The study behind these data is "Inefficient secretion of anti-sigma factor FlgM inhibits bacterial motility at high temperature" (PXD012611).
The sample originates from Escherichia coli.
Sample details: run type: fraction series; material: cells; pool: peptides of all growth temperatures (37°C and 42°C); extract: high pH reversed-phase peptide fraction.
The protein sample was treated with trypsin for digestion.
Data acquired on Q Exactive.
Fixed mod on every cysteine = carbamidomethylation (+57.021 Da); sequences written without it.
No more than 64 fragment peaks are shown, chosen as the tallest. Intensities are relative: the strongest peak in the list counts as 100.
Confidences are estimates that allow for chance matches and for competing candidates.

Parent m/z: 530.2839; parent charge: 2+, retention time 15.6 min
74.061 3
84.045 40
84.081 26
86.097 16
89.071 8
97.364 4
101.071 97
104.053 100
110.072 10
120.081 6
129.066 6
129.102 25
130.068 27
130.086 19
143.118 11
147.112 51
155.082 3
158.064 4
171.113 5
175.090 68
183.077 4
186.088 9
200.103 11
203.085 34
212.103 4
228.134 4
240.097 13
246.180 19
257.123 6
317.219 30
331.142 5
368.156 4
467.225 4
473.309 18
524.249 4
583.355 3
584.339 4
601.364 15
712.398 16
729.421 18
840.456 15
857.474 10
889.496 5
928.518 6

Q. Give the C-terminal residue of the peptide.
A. The residue is lysine (K).

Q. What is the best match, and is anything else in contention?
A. MAQQQGVAVK
Probability correct: 99%

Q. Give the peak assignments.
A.
84.045  immonium Q-NH3
84.081  immonium K-NH3
101.071  immonium Q
104.053  immonium M
129.102  y(1)-H2O
130.086  y(1)-NH3
143.118  int VA-CO
147.112  y(1)
171.113  int VA
175.090  a(2)
186.088  int QG
200.103  int AQ
203.085  b(2)
228.134  int GVA
246.180  y(2)
257.123  int QQ
317.219  y(3)
331.142  b(3)
473.309  y(5)
584.339  y(6)-NH3
601.364  y(6)
712.398  y(7)-NH3
729.421  y(7)
840.456  y(8)-NH3
857.474  y(8)
928.518  y(9)

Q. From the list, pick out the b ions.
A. b2 and b3.

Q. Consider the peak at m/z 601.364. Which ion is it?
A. m/z 601.364 is labelled y(6), which refers to the last 6 residues (QGVAVK), charge 1+.

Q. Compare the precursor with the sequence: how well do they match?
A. The theoretical m/z is 530.2844, which gives an error of -1.0 ppm.

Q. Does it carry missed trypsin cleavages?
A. Missed cleavages: none.